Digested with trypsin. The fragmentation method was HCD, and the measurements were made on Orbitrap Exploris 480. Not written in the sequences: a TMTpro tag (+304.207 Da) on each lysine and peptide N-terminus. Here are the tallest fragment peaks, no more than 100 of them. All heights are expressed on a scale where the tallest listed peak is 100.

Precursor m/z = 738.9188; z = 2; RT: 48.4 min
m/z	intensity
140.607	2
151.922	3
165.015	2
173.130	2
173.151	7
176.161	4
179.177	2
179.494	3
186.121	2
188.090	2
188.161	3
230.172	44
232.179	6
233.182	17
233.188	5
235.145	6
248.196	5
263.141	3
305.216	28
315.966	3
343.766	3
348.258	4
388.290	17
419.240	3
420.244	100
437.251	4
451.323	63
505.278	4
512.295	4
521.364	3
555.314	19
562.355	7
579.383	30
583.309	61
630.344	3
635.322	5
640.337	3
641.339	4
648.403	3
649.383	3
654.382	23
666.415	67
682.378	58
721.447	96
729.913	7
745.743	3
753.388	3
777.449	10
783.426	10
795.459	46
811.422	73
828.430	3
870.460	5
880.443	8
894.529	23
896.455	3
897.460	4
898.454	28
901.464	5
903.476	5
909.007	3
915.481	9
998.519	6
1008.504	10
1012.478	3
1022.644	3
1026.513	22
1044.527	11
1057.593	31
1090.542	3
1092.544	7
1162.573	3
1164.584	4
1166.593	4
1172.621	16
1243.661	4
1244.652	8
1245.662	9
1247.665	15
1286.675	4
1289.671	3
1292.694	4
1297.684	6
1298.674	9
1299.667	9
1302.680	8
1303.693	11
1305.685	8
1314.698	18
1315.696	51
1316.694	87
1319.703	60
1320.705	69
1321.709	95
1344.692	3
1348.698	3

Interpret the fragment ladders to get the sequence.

Precursor m/z 738.9188, charge 2+, neutral mass 1475.823 Da.

y ions in order from the C-terminus, measured from water plus a proton (19.018):
y1 451.323: +432.305 = K(+304.21)
y2 579.383: +128.060 = Q
y3 666.415: +87.032 = S
y4 795.459: +129.044 = E
y5 894.529: +99.070 = V
y6 1057.593: +163.064 = Y
Interval from the last y ion to the full peptide (MH+): 419.24 = D with the terminal +304.21

b ladder, starting at 1.007 for a proton, read from the N-terminus:
b1 420.244: +419.237 = D with the terminal +304.21
b2 583.309: +163.065 = Y
b3 682.378: +99.069 = V
b4 811.422: +129.044 = E
b5 898.454: +87.032 = S
b6 1026.513: +128.059 = Q
MH+ minus water minus the last b ion: 432.31 = K(+304.21)

DYVESQK matches; calculated mass 1475.812 Da.

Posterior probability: 99%
Peak identities:
235.145 → internal YV-CO
263.141 → internal YV
305.216 → intact tag
420.244 → b1
451.323 → y1
555.314 → a2
562.355 → y2-NH3
579.383 → y2
583.309 → b2
648.403 → y3-H2O
649.383 → y3-NH3
654.382 → a3
666.415 → y3
682.378 → b3
729.913 → prec-H2O 2+
777.449 → y4-H2O
783.426 → a4
795.459 → y4
811.422 → b4
870.460 → a5
880.443 → b5-H2O
894.529 → y5
898.454 → b5
998.519 → a6
1008.504 → b6-H2O
1026.513 → b6
1057.593 → y6